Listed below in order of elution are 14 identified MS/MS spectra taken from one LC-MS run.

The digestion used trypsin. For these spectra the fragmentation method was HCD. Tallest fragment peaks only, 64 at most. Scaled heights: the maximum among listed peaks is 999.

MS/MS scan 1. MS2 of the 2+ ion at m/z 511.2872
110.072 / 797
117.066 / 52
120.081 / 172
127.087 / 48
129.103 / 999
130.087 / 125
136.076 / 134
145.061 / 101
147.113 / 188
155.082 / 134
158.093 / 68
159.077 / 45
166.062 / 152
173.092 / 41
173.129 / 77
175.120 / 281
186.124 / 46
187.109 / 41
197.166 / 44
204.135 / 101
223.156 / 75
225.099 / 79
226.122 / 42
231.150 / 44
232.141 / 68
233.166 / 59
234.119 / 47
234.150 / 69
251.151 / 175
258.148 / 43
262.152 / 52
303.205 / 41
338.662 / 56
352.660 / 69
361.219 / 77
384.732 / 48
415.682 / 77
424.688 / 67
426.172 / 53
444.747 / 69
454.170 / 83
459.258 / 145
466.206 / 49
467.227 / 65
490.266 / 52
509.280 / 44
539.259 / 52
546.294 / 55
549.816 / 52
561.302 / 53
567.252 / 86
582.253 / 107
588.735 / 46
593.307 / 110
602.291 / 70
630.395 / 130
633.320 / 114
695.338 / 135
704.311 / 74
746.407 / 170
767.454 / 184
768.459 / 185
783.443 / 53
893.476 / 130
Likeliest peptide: KFLSSPSQK
Certainty: 0.99
Molecular formula: C46H76N12O14 | Bond coverage: 6 of 8
Peak labels:
120.081,F immonium
129.103,y1-H2O
130.087,y1-NH3
147.113,y1
258.148,y2-NH3
459.258,y4
546.294,y5
633.320,y6
746.407,y7
893.476,y8

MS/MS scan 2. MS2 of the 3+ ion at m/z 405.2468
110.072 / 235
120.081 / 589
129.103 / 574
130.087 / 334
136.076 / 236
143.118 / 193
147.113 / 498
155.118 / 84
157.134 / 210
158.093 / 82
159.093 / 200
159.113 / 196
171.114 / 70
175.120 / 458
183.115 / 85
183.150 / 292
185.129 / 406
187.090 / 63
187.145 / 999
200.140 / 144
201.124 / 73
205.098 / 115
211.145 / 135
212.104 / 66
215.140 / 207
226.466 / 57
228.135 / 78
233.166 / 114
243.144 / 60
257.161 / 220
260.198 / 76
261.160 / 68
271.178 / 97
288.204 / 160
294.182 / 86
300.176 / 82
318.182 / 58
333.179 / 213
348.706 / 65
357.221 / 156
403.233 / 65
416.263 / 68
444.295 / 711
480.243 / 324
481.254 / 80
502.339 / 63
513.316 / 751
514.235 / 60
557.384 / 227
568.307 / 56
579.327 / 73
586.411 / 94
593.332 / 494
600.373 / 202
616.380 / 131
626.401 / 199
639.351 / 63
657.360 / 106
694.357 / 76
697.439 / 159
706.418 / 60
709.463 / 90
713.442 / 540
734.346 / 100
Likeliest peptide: NKLETAIGVLR
Certainty: 0.98
Molecular formula: C53H96N16O16 | Bond coverage: 5 of 10
Peak labels:
158.093,y1-NH3
175.120,y1
243.144,b2
271.178,y2-NH3
288.204,y2
444.295,y4
557.384,y5
568.307,b5-H2O
639.351,b6-H2O
657.360,b6

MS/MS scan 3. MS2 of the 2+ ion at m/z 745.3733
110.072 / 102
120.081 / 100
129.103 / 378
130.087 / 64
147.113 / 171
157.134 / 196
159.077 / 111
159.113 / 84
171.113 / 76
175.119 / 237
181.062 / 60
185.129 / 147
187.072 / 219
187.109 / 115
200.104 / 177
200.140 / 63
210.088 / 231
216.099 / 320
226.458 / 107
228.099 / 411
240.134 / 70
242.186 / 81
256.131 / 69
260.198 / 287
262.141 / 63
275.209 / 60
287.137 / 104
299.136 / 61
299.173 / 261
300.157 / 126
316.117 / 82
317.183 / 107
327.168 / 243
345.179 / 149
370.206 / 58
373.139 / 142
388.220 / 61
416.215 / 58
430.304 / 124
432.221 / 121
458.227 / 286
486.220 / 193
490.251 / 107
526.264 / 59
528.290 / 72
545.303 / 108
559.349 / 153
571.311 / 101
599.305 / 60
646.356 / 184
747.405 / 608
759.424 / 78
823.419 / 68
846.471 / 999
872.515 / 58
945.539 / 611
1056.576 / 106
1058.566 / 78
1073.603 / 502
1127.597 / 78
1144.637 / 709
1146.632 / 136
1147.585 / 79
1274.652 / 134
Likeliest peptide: SQTDADLGIVEVDK
Certainty: 0.90
Molecular formula: C62H104N16O26 | Bond coverage: 7 of 13
Peak labels:
129.103,y1-H2O
130.087,y1-NH3
147.113,y1
216.099,b2
262.141,y2
299.136,b3-H2O
490.251,y4
571.311,y5-H2O
759.424,y7
872.515,y8
1058.566,y10
1274.652,y12
Probable second peptide in the scan: ASSVAQVVTTLQER/2 at m/z 744.90, with b2 159.077, y1 175.119, b4 345.179, b5 416.215, y3 432.221, y4 545.303, y5 646.356, y6 747.405, y7 846.471, y8 945.539, y9 1073.603, y10 1144.637

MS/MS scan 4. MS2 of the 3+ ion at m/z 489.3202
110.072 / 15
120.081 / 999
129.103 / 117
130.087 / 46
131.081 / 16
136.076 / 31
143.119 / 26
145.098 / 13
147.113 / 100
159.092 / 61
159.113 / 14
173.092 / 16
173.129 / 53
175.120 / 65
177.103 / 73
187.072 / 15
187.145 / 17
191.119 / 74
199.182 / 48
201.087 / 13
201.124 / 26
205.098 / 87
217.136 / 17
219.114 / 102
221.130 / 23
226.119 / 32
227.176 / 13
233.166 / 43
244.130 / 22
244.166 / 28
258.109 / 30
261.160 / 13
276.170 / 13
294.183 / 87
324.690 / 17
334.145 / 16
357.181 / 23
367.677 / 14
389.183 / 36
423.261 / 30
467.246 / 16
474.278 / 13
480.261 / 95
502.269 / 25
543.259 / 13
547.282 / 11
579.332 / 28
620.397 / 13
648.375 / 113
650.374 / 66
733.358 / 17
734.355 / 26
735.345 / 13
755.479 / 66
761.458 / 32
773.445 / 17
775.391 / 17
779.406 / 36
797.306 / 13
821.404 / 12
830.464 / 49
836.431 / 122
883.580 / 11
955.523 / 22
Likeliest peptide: LLSVGIKPVILTGR
Certainty: 0.90
Molecular formula: C68H124N18O17 | Bond coverage: 4 of 13
Peak labels:
175.120,y1
199.182,a2
227.176,b2
620.397,y12++
755.479,y7
883.580,y8

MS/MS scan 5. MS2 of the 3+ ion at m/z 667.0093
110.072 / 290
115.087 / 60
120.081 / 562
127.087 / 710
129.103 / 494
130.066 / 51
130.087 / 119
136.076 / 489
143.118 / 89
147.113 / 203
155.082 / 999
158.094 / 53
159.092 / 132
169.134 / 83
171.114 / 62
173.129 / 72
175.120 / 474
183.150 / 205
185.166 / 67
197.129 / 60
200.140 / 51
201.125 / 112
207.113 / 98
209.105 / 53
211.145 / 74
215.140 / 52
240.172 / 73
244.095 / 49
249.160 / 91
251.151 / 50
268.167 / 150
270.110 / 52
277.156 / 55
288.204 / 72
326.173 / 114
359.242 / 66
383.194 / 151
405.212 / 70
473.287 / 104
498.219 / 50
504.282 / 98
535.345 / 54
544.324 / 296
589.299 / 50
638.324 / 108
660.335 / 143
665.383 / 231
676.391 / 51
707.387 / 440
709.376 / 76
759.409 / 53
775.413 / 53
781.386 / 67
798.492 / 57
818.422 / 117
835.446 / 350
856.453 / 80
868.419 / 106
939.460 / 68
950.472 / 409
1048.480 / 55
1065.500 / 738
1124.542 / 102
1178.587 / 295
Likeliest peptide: KIETVLGGFDASNYVTER
Certainty: 0.90
Molecular formula: C88H139N23O30 | Bond coverage: 6 of 17
Peak labels:
120.081,F immonium
136.076,Y immonium
158.094,y1-NH3
175.120,y1
405.212,y3
504.282,y4
781.386,y6
868.419,y7
939.460,y8

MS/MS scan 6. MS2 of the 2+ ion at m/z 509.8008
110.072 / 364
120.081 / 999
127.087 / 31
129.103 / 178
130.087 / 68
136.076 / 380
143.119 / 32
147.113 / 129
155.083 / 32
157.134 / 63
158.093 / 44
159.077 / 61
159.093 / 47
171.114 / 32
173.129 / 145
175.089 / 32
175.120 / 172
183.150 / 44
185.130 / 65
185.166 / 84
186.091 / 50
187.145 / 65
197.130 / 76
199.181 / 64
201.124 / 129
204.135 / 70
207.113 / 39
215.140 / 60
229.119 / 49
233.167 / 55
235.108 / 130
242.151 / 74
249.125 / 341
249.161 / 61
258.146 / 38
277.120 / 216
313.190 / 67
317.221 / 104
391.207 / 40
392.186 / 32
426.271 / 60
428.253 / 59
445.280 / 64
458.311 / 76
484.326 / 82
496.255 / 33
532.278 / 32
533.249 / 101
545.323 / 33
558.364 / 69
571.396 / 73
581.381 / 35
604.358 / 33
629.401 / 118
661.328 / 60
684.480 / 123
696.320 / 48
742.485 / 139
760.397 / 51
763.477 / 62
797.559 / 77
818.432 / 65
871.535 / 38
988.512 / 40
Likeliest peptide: FELAIQLGK
Certainty: 0.99
Molecular formula: C48H79N11O13 | Bond coverage: 8 of 8
Peak labels:
120.081,F immonium
129.103,y1-H2O
130.087,y1-NH3
147.113,y1
204.135,y2
249.125,a2
277.120,b2
313.190,int(AIQ)
317.221,y3
426.271,int(LAIQ)
428.253,y4-NH3
445.280,y4
558.364,y5
629.401,y6
742.485,y7
871.535,y8

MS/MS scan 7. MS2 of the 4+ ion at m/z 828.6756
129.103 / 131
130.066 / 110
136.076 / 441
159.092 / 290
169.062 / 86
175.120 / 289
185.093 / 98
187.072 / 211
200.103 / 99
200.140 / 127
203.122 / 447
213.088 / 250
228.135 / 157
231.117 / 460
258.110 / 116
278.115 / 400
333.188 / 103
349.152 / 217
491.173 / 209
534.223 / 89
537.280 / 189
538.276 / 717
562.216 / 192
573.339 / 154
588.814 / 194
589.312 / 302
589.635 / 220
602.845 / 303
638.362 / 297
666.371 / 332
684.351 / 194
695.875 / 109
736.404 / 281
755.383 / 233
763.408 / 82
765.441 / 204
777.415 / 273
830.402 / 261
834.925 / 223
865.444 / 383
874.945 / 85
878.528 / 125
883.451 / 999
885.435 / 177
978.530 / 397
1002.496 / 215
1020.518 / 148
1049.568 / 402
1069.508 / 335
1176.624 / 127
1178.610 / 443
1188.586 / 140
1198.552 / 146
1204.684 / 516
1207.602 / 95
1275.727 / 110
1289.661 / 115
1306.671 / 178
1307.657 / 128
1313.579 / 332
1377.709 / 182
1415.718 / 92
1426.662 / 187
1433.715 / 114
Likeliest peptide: EGAPTAVSHGLWLNIPDYDAPTQLVKPHER
Certainty: 0.99
Molecular formula: C149H227N41O45 | Bond coverage: 15 of 29
Peak labels:
136.076,Y immonium
159.092,W immonium
169.062,b2-H2O
175.120,y1
185.093,int(PD-CO)
187.072,b2
200.140,int(LN-CO)
213.088,int(PD)
228.135,int(LN)
258.110,b3
538.276,y4
562.216,int(PDYDA)
602.845,y10++
638.362,y11++
666.371,y5
695.875,y12++
765.441,y6
777.415,y13++
834.925,y14++
874.945,y15-NH3++
878.528,y7
883.451,y15++
1002.496,b11-H2O
1020.518,b11
1188.586,b12-H2O
1204.684,y10
1275.727,y11
1415.718,b14-H2O
1433.715,b14
Probable second peptide in the scan: MVIDEGQEAFGFTGR/2 at m/z 828.89, with b2 231.117, y3 333.188, y5 537.280, y6 684.351, y7 755.383, y10 1069.508, y11 1198.552, y12 1313.579, y13 1426.662

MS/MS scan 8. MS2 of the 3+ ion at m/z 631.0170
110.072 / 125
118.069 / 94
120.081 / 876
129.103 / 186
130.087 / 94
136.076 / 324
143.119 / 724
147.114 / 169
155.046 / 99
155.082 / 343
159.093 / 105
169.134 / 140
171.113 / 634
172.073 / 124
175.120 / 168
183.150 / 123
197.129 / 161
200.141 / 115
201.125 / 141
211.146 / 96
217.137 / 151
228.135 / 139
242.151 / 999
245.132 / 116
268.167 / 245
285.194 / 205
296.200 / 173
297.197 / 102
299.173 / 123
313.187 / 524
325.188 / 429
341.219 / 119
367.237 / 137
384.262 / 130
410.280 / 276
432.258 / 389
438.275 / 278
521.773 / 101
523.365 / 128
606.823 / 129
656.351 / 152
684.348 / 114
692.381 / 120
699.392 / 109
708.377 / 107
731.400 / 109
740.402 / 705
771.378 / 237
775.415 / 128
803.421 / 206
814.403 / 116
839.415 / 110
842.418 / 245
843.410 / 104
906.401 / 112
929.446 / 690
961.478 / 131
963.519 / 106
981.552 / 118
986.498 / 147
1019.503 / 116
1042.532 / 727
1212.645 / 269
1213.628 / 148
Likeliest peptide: GLAAVPGLGILSASHDGSIR
Certainty: 0.99
Molecular formula: C82H139N25O26 | Bond coverage: 12 of 19
Peak labels:
110.072,H immonium
143.119,a2
155.082,int(PG)
169.134,int(VP-CO)
171.113,b2
175.120,y1
197.129,int(VP)
201.125,int(LS)
228.135,int(GLG)
242.151,b3
268.167,int(AVP)
285.194,a4
313.187,b4
325.188,int(AVPG)
341.219,int(GLGI)
367.237,int(VPGL)
432.258,y4
438.275,int(PGLGI)
521.773,y10++
606.823,y12++
684.348,y6
731.400,y15-H2O++
740.402,y15++
771.378,y7
842.418,y8
929.446,y9
1042.532,y10
1212.645,y12

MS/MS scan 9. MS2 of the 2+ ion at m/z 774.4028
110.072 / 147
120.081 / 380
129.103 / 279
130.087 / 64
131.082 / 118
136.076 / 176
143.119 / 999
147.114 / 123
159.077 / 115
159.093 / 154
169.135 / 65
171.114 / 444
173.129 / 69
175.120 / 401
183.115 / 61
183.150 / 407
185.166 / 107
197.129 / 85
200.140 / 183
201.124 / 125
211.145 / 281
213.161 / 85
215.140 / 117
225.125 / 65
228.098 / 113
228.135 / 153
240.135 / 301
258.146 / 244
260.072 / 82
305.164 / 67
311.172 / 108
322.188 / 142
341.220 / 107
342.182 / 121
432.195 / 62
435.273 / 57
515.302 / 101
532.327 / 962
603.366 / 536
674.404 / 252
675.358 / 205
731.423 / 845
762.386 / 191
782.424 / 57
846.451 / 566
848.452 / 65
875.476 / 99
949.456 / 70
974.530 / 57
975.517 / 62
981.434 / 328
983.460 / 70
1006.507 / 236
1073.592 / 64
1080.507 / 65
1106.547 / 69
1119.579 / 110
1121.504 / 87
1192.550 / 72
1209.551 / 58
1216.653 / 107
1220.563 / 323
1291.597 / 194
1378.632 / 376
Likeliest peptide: LSMPIMISPTAMQK
Certainty: 0.90
Molecular formula: C67H118N16O19S3 | Bond coverage: 8 of 13
Peak labels:
129.103,y1-H2O
130.087,y1-NH3
147.114,y1
173.129,a2
183.115,b2-H2O
201.124,b2
258.146,y2-NH3
675.358,y6
762.386,y7
875.476,y8
1006.507,y9
1119.579,y10
1216.653,y11

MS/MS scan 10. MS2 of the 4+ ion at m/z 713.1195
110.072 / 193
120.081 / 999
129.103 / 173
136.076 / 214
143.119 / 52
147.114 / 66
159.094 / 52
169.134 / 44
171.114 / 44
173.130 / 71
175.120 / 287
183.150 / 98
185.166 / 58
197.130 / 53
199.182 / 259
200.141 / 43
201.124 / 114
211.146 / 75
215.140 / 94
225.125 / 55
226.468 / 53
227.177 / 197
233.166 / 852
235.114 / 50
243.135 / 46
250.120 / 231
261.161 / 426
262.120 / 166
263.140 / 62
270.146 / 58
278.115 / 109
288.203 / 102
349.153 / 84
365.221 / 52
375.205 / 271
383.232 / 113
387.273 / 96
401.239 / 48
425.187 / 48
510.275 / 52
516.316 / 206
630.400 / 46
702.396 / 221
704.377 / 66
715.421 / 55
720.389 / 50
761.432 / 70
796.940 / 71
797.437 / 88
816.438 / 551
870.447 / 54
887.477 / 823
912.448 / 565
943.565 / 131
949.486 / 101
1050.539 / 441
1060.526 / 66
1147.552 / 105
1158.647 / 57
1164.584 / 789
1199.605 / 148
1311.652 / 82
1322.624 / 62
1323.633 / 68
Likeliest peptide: FPHPLQFSSTDPSHLHFIMAASILR
Certainty: 0.90
Molecular formula: C132H197N35O34S | Bond coverage: 7 of 24
Peak labels:
110.072,H immonium
120.081,F immonium
175.120,y1
288.203,y2
630.400,y6
720.389,b6
761.432,y7
796.940,y14++
797.437,y14++ 13C
1158.647,y10
Probable second peptide in the scan: LFNYANWEVLR/2 at m/z 712.87, with b2 261.161, b3 375.205, y3 387.273, y4 516.316, y5 702.396, y6 816.438, y7 887.477, y8 1050.539, y9 1164.584, y10 1311.652

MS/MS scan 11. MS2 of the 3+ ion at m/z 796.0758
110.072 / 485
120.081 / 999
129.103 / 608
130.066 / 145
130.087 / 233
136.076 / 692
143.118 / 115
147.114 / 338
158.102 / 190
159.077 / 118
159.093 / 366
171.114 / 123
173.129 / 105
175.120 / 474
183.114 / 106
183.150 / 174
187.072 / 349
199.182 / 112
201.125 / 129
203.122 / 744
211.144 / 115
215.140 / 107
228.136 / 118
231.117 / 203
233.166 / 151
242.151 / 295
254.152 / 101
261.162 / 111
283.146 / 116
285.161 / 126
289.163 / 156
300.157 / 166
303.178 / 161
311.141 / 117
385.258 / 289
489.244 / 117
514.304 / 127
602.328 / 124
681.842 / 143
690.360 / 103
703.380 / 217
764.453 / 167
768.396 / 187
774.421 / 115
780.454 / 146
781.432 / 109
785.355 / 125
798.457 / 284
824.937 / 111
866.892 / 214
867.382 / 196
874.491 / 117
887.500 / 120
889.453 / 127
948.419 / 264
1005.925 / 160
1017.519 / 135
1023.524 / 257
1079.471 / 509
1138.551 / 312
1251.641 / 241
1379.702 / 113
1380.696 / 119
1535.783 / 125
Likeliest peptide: GELQYFIGVQLDGSDHLEPLR
Certainty: 0.99
Molecular formula: C107H164N28O34 | Bond coverage: 12 of 20
Peak labels:
110.072,H immonium
120.081,F immonium
136.076,Y immonium
159.077,a2
175.120,y1
187.072,b2
300.157,b3
385.258,y3
514.304,y4
681.842,y12-NH3++
690.360,y12++
764.453,y6
768.396,y14++
824.937,y15++
1023.524,y9
1138.551,y10
1251.641,y11
1379.702,y12
1380.696,y12 13C
1535.783,y14

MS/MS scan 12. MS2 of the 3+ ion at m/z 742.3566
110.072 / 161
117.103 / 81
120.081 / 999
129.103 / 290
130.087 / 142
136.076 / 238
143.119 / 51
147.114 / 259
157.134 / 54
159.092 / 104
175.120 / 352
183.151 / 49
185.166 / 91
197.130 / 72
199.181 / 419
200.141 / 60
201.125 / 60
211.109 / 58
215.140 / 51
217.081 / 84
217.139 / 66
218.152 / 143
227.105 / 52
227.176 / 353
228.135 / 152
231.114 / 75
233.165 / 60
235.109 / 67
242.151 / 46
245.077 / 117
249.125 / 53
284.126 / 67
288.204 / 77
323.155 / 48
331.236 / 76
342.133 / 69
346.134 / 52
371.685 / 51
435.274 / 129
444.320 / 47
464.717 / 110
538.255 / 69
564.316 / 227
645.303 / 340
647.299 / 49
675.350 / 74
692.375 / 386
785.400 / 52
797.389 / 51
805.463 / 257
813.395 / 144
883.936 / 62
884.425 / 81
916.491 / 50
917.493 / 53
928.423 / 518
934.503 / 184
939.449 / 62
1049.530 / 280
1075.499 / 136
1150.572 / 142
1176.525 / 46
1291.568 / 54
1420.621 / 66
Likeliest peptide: MLREDPADFTDELQEFIR
Certainty: 0.99
Molecular formula: C97H149N25O33S | Bond coverage: 13 of 17
Peak labels:
120.081,F immonium
175.120,y1
217.081,int(TD)
217.139,a2
231.114,int(FT-H2O)
242.151,int(LQ)
245.077,int(ED)
249.125,int(FT)
284.126,int(DPA)
288.204,y2
323.155,b5++
342.133,int(EDP)
371.685,b6++
435.274,y3
464.717,b8++
538.255,b9++
564.316,y4
645.303,b5
675.350,y5-NH3
692.375,y5
785.400,a7
805.463,y6
813.395,b7
916.491,y7-H2O
917.493,y7-H2O 13C
928.423,b8
934.503,y7
1049.530,y8
1075.499,b9
1150.572,y9
1176.525,b10
1291.568,b11
1420.621,b12

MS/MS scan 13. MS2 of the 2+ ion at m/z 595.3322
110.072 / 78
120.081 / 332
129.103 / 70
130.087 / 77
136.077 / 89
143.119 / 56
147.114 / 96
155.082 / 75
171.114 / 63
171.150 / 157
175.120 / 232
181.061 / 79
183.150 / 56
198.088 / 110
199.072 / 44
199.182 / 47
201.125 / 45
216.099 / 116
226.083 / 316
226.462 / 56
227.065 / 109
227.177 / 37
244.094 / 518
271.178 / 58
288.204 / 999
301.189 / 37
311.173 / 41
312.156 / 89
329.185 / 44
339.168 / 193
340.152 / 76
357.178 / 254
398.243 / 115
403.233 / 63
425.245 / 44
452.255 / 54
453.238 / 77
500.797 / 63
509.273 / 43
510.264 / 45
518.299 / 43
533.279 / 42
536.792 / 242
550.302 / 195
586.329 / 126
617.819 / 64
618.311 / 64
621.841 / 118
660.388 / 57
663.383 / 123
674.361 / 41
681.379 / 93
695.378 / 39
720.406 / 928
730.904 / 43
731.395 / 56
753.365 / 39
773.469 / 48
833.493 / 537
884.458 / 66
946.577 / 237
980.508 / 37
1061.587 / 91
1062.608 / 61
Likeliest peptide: QDILGIFDLR
Certainty: 0.99
Molecular formula: C54H88N14O16 | Bond coverage: 8 of 9
Peak labels:
120.081,F immonium
143.119,int(LG-CO)
171.114,int(LG)
175.120,y1
199.182,int(IL-CO)
216.099,a2
226.083,b2-H2O
227.065,b2-NH3
227.177,int(IL)
244.094,b2
271.178,y2-NH3
288.204,y2
329.185,a3
339.168,b3-H2O
340.152,b3-NH3
357.178,b3
403.233,y3
452.255,b4-H2O
453.238,b4-NH3
509.273,b5-H2O
533.279,y4-NH3
550.302,y4
586.329,precursor-H2O++
663.383,y5
720.406,y6
833.493,y7
884.458,b8-H2O
946.577,y8

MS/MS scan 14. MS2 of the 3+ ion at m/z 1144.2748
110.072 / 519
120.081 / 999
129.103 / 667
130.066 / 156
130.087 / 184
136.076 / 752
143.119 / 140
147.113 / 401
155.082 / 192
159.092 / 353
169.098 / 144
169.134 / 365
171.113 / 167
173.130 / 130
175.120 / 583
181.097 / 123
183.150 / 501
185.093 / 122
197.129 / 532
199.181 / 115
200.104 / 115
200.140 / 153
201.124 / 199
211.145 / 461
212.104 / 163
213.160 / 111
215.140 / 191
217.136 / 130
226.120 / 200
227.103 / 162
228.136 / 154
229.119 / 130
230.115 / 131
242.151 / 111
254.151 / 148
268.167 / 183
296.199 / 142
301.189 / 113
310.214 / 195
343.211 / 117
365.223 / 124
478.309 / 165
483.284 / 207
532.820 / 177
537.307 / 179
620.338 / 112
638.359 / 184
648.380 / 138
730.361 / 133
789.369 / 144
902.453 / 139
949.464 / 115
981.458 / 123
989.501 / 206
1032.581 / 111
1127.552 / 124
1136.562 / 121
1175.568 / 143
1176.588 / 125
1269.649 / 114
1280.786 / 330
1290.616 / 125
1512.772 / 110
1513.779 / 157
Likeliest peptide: YRPAVPIVSVVVPVLTTDSFDWSITDETPAR
Certainty: 0.90
Molecular formula: C157H244N38O48 | Bond coverage: 8 of 30
Peak labels:
120.081,F immonium
136.076,Y immonium
159.092,W immonium
175.120,y1
268.167,int(PAV)
296.199,int(VVP)
310.214,int(VPI)
343.211,y3
365.223,int(PAVP)
483.284,b9-H2O++
532.820,b10-H2O++
789.369,y7
902.453,y8
989.501,y9
1175.568,y10
1280.786,b12
1290.616,y11